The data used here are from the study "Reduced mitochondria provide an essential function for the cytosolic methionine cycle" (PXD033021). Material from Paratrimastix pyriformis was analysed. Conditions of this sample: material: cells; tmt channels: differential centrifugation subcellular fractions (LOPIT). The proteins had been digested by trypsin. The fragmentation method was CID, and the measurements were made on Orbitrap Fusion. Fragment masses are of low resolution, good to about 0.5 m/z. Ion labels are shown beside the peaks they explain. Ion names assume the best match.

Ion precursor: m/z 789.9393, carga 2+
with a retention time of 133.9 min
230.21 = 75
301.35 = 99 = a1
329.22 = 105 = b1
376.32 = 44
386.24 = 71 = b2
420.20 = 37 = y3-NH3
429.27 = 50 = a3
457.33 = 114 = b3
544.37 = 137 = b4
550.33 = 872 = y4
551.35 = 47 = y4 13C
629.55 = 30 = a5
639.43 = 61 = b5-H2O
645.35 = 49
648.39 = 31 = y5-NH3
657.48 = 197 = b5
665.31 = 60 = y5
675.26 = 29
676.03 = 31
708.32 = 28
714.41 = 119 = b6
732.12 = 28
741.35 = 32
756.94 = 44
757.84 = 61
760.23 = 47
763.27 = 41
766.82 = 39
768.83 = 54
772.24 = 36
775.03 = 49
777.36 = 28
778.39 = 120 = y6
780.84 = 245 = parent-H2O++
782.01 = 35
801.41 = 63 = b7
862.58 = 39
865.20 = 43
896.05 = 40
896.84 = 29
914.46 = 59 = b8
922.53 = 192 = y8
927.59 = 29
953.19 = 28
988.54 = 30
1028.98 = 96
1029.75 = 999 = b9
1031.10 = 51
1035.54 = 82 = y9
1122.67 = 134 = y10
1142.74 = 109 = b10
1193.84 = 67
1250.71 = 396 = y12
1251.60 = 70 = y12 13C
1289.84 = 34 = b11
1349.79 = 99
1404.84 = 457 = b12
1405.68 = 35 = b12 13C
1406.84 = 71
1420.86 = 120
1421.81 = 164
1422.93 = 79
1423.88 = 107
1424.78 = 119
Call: (tmt)-VGASLGSLDLFDR
Match probability: 0.99
Chemical formula: C67[13C]4H116N17[15N]O22 | Monoisotopic mass: 1577.8616 Da | Precursor mass error: +1.5 ppm | Matched intensity: 72% | Bond coverage: 12 of 12 | Organism: Paratrimastix pyriformis | Observed mass: 1577.864 Da